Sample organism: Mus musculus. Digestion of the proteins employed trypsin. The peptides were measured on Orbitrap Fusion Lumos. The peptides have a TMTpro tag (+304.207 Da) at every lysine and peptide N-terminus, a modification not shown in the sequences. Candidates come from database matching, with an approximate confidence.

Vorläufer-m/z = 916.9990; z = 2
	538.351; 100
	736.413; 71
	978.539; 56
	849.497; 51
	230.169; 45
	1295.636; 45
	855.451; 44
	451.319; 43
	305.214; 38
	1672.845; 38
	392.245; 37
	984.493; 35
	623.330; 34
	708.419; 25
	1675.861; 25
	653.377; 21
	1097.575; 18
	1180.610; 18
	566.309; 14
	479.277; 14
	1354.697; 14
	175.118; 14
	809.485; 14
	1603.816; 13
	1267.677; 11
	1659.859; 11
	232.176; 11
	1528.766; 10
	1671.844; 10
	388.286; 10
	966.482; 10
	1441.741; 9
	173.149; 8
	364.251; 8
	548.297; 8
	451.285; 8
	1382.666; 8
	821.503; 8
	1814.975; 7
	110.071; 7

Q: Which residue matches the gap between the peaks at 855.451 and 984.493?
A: The match is glutamate (E): gap 129.042, residue mass 129.043.

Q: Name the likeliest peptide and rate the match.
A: SSSGLLEW[Oxidation]DSK (probable)

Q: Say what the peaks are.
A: 305.214 intact tag, 364.251 a1, 392.245 b1, 451.285 a2, 451.319 y1, 479.277 b2, 538.351 y2, 548.297 b3-18, 566.309 b3, 623.330 b4, 653.377 y3, 708.419 a5, 736.413 b5, 821.503 a6, 849.497 b6, 855.451 y4, 966.482 y5-18, 978.539 b7, 984.493 y5, 1097.575 y6, 1180.610 b8, 1267.677 y8, 1295.636 b9, 1382.666 b10, 1441.741 y10

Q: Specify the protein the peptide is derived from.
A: Heterogeneous nuclear ribonucleoprotein L (Hnrnpl, Q8R081), residues 539 to 549.

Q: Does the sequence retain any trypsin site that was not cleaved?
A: None were missed.

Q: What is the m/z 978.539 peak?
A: m/z 978.539 is assigned as b7, that is, the first 7 residues (SSSGLLE), charge 1+.

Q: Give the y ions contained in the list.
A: y1, y2, y3, y4, y5, y6, y8 and y10.